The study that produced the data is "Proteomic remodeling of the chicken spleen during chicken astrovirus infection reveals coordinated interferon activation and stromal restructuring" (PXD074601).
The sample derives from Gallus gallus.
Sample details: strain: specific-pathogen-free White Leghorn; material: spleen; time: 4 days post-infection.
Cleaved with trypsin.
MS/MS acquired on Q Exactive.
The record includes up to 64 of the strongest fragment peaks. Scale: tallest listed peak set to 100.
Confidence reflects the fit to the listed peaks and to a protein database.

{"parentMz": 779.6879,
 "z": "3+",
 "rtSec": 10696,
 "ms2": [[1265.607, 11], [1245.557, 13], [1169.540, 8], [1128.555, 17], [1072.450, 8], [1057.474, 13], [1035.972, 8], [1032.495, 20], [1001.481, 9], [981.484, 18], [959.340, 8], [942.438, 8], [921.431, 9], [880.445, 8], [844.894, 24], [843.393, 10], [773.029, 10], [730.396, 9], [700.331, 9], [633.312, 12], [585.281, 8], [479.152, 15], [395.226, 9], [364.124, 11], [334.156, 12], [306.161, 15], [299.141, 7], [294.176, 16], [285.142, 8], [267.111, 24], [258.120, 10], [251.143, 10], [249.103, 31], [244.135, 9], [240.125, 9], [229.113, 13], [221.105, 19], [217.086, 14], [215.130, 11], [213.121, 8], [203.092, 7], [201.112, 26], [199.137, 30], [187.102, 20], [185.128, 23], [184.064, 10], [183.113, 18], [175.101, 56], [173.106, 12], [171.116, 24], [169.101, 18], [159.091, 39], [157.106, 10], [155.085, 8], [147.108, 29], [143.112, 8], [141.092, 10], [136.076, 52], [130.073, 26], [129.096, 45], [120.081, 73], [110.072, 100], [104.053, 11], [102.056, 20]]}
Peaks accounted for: {"a1": 102.056, "immonium M": 104.053, "immonium H": 110.072, "immonium F": 120.081, "immonium Y": 136.076, "b2-H2O": 249.103, "b2": 267.111, "y2": 294.176, "b3-H2O": 364.124, "y3": 395.226, "b4-H2O": 479.152, "y11++": 633.312, "y8": 880.445, "b8": 959.340, "y9": 981.484, "y18++": 1035.972, "b9": 1072.450, "y10": 1128.555, "y11": 1265.607}
Call: EHDDPMAYIHFTAEGEVTFK, 90%
Elemental formula: C105H149N25O34S
Error: -0.0 ppm
Bonds covered: 8 of 19
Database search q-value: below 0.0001
Measured neutral mass: 2336.042 Da
Residues the ladder does not order: E1-H2, D3-Y8, A13-V17, F19-K20